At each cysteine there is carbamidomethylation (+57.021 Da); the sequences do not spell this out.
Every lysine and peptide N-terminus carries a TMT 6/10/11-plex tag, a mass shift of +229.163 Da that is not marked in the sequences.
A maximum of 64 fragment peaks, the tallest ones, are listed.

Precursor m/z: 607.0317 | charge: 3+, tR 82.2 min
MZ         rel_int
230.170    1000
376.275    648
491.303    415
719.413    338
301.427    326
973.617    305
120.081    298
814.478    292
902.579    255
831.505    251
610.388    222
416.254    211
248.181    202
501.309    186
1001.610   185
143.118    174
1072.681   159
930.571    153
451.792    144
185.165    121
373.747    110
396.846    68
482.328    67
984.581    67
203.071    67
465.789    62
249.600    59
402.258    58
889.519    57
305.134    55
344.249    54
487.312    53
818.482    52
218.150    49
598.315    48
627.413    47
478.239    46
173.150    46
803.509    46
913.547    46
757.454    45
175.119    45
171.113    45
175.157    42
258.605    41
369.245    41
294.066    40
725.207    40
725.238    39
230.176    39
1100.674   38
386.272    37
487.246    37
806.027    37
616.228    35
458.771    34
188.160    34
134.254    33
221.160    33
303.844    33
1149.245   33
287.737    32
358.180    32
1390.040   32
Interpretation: RLQFGVAVLDDK [highly likely, 85%]; else RLQFGVAVIDDK [less likely, 15%]
Leucine and isoleucine cannot be told apart here.
Elemental formula: C77[13C]8H141N19[15N]2O22; Error: -2.0 ppm; Matched intensity: 72%; Observed mass: 1818.073 Da; Stretches of unproven order: L2-Q3, F4-G5, L9-D10
Interpreted peaks (best match): 230.170 -> intact tag | 376.275 -> y1 | 491.303 -> y2 | 719.413 -> y4 | 973.617 -> a7 | 120.081 -> imm F | 814.478 -> b5-NH3 | 902.579 -> a6 | 831.505 -> b5 | 610.388 -> b3-NH3 | 416.254 -> b5++ | 501.309 -> b7++ | 1001.610 -> b7 | 143.118 -> int VA-CO | 1072.681 -> a8 | 930.571 -> b6 | 482.328 -> b2-NH3 | 984.581 -> b7-NH3 | 465.789 -> b6++ | 889.519 -> y6 | 818.482 -> y5 | 627.413 -> b3 | 803.509 -> a5 | 913.547 -> b6-NH3 | 757.454 -> b4-NH3 | 171.113 -> int VA | 1100.674 -> b8 | 386.272 -> b1

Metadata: Species of origin: Mus musculus. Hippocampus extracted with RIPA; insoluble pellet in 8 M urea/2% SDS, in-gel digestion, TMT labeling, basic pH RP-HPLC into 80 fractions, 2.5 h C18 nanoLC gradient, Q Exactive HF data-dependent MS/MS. Conditions of this sample: run type: fraction series; material: hippocampus; time: 12 months of age; extract: RIPA-insoluble fraction (8 M urea, 2% SDS); tmt mix: wild type and N40K transgenic; fraction: 25. Protein digestion was performed with trypsin. MS instrument: Q Exactive HF | fragmentation: HCD.